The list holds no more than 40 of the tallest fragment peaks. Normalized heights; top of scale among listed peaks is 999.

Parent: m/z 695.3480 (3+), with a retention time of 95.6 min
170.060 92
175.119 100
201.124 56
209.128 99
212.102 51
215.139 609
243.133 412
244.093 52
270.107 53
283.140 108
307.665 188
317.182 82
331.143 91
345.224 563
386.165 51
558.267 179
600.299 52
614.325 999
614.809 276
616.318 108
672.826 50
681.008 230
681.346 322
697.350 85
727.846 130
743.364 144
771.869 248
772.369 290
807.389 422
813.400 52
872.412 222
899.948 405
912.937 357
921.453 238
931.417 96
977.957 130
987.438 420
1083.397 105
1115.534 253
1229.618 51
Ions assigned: 175.119 (y1), 244.093 (int QD), 270.107 (int PGD), 307.665 (y6²⁺), 345.224 (y3), 386.165 (int AAQD), 558.267 (y10²⁺), 600.299 (y17³⁺), 614.325 (y6), 614.809 (y11²⁺), 727.846 (y13-NH3²⁺), 743.364 (y7), 771.869 (y14²⁺), 772.369 (y14²⁺ 13C), 807.389 (y15²⁺), 872.412 (y8), 899.948 (y17²⁺), 987.438 (y9), 1115.534 (y10)
Likeliest peptide: (carb)-LEGKAAQDIKDEEPGDLGR
Assignment confidence: 98%
Competing matches: -
Mods: carbamylation on the N-terminus; Elemental formula: C86H142N26O34; Monoisotopic mass: 2083.0182 Da; Intensity explained: 60%; Source protein: Death-inducer obliterator 1 (DIDO1, Q9BTC0); Protein positions: 238-256; Neutral mass: 2083.022 Da; Stretches of unproven order: L1-E2, G3-K4, A6-D8, P14-D16, L17-G18

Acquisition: Species: Homo sapiens. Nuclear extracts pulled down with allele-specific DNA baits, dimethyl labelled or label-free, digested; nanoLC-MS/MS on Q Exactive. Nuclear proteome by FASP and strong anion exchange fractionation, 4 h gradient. The sample: strain: LoVo. The protease here was trypsin. Ions fragmented via HCD.